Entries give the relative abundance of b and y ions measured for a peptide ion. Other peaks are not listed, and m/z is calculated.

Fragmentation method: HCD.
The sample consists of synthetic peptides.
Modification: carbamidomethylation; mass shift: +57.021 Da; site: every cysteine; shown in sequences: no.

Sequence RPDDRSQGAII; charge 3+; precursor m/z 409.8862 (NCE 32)
(983.465 3) = b(9),
(912.428 4) = b(8),
(727.348 1) = b(6),
(548.778 15) = b(10)²⁺,
(492.236 100) = b(9)²⁺,
(484.215 7) = b(4),
(456.718 58) = b(8)²⁺,
(428.207 7) = b(7)²⁺,
(369.188 10) = b(3),
(364.178 4) = b(6)²⁺,
(320.662 3) = b(5)²⁺,
(254.161 4) = b(2),
(245.186 3) = y(2),
(132.102 36) = y(1)

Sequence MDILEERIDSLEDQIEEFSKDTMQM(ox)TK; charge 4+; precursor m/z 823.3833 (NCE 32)
(1490.650 8) = y(12),
(1361.608 7) = y(11),
(1315.656 6) = b(11),
(1232.565 9) = y(10),
(1202.572 7) = b(10),
(1115.540 9) = b(9),
(1088.493 6) = y(18)²⁺,
(1085.497 20) = y(9),
(1053.828 10) = y(26)³⁺,
(1015.486 12) = y(25)³⁺,
(988.435 7) = y(16)²⁺,
(977.791 12) = y(24)³⁺,
(940.097 12) = y(23)³⁺,
(923.914 7) = y(15)²⁺,
(897.083 6) = y(22)³⁺,
(870.370 15) = y(7),
(802.371 10) = y(13)²⁺,
(755.343 10) = y(6),
(745.829 12) = y(12)²⁺,
(681.307 10) = y(11)²⁺,
(654.295 4) = y(5),
(616.786 9) = y(10)²⁺,
(602.285 2) = b(5),
(601.790 3) = b(10)²⁺,
(543.252 7) = y(9)²⁺,
(523.254 3) = y(4),
(499.736 2) = y(8)²⁺,
(473.243 6) = b(4),
(395.196 11) = y(3),
(360.159 42) = b(3),
(248.160 16) = y(2),
(247.075 100) = b(2),
(147.113 18) = y(1)

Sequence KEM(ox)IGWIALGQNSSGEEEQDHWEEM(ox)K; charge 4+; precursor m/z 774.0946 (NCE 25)
(1110.461 21) = y(19)²⁺,
(1074.942 30) = y(18)²⁺,
(1058.570 24) = b(9),
(1018.400 90) = y(17)²⁺,
(990.399 33) = y(7),
(945.486 100) = b(8),
(925.860 53) = y(15)²⁺,
(874.449 51) = b(7),
(868.839 60) = y(14)²⁺,
(825.323 62) = y(13)²⁺,
(781.807 23) = y(12)²⁺,
(761.365 68) = b(6),
(722.866 12) = b(13)²⁺,
(679.350 8) = b(12)²⁺,
(575.286 13) = b(5),
(529.789 11) = b(9)²⁺,
(518.264 15) = b(4),
(473.247 50) = b(8)²⁺,
(437.728 19) = b(7)²⁺,
(381.186 17) = b(6)²⁺,
(294.148 12) = y(2),
(147.113 13) = y(1)

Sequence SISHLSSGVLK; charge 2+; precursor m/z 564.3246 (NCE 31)
(981.536 8) = b(10),
(927.526 43) = y(9),
(868.452 28) = b(9),
(840.494 19) = y(8),
(769.384 14) = b(8),
(712.362 2) = b(7),
(703.435 50) = y(7),
(625.330 5) = b(6),
(590.351 43) = y(6),
(538.298 18) = b(5),
(520.809 6) = y(10)²⁺,
(503.319 7) = y(5),
(491.272 1) = b(10)²⁺,
(464.267 100) = y(9)²⁺,
(434.730 1) = b(9)²⁺,
(425.214 19) = b(4),
(420.751 48) = y(8)²⁺,
(385.196 1) = b(8)²⁺,
(359.265 1) = y(3),
(288.155 5) = b(3),
(260.197 26) = y(2),
(201.123 20) = b(2),
(147.113 32) = y(1)

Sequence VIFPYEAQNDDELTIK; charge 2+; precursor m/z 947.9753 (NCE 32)
(1682.791 6) = y(14),
(1535.722 37) = y(13),
(1438.670 19) = y(12),
(1275.606 36) = y(11),
(1146.564 45) = y(10),
(1075.527 18) = y(9),
(948.483 19) = b(8),
(947.468 26) = y(8),
(841.899 29) = y(14)²⁺,
(833.425 13) = y(7),
(768.365 52) = y(13)²⁺,
(719.838 4) = y(12)²⁺,
(718.398 14) = y(6),
(603.371 19) = y(5),
(474.329 15) = y(4),
(457.281 4) = b(4),
(361.245 23) = y(3),
(360.228 7) = b(3),
(260.197 15) = y(2),
(213.160 100) = b(2),
(147.113 24) = y(1)

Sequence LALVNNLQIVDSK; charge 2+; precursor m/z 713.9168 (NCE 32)
(1313.742 2) = y(12),
(1242.705 8) = y(11),
(1129.621 27) = y(10),
(1030.553 58) = y(9),
(916.510 17) = y(8),
(866.509 2) = b(8),
(802.467 16) = y(7),
(738.451 2) = b(7),
(689.383 21) = y(6),
(657.375 1) = y(12)²⁺,
(625.367 3) = b(6),
(621.856 1) = y(11)²⁺,
(565.314 3) = y(10)²⁺,
(561.324 27) = y(5),
(515.780 1) = y(9)²⁺,
(511.324 2) = b(5),
(458.759 1) = y(8)²⁺,
(448.240 35) = y(4),
(397.281 6) = b(4),
(349.172 41) = y(3),
(298.213 75) = b(3),
(234.145 41) = y(2),
(185.128 100) = b(2),
(147.113 8) = y(1)

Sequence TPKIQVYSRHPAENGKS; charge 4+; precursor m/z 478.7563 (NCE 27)
(1073.610 1) = b(9),
(839.937 2) = b(15)²⁺,
(702.342 12) = y(7),
(689.883 2) = b(12)²⁺,
(672.836 2) = y(12)²⁺,
(667.414 1) = b(6),
(623.302 6) = y(11)²⁺,
(605.838 81) = b(10)²⁺,
(605.289 8) = y(6),
(604.323 9) = y(16)³⁺,
(602.992 13) = b(16)³⁺,
(571.973 3) = y(15)³⁺,
(568.345 1) = b(5),
(560.294 43) = b(15)³⁺,
(541.771 6) = y(10)²⁺,
(541.286 18) = b(14)³⁺,
(537.309 8) = b(9)²⁺,
(534.252 10) = y(5),
(529.274 1) = y(14)³⁺,
(503.272 12) = b(13)³⁺,
(460.258 15) = b(12)³⁺,
(459.258 4) = b(8)²⁺,
(436.579 2) = b(11)³⁺,
(420.204 1) = y(8)²⁺,
(415.871 1) = y(11)³⁺,
(405.209 4) = y(4),
(404.228 13) = b(10)³⁺,
(351.674 100) = y(7)²⁺,
(334.211 1) = b(6)²⁺,
(234.145 2) = y(2),
(199.108 2) = b(2),
(106.050 15) = y(1)

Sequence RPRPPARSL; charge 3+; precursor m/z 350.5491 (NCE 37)
(675.405 10) = b(6),
(640.378 75) = y(6),
(543.325 100) = y(5),
(447.269 36) = y(8)²⁺,
(446.272 32) = y(4),
(410.262 4) = b(3),
(375.235 11) = y(3),
(338.206 19) = b(6)²⁺,
(320.692 8) = y(6)²⁺,
(272.166 9) = y(5)²⁺,
(254.161 85) = b(2),
(219.134 11) = y(2),
(205.635 30) = b(3)²⁺,
(132.102 13) = y(1)

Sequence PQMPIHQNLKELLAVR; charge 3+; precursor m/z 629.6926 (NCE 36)
(1433.859 2) = y(12),
(1320.775 13) = y(11),
(1183.716 32) = y(10),
(1055.657 37) = y(9),
(941.614 15) = y(8),
(831.480 21) = y(14)²⁺,
(828.530 31) = y(7),
(765.959 50) = y(13)²⁺,
(717.433 4) = y(12)²⁺,
(704.355 5) = b(6),
(700.435 38) = y(6),
(660.891 57) = y(11)²⁺,
(592.362 8) = y(10)²⁺,
(571.393 21) = y(5),
(567.296 5) = b(5),
(473.732 5) = b(8)²⁺,
(458.309 10) = y(4),
(414.769 2) = y(7)²⁺,
(357.159 19) = b(3),
(345.224 11) = y(3),
(274.187 2) = y(2),
(226.119 100) = b(2),
(175.119 27) = y(1)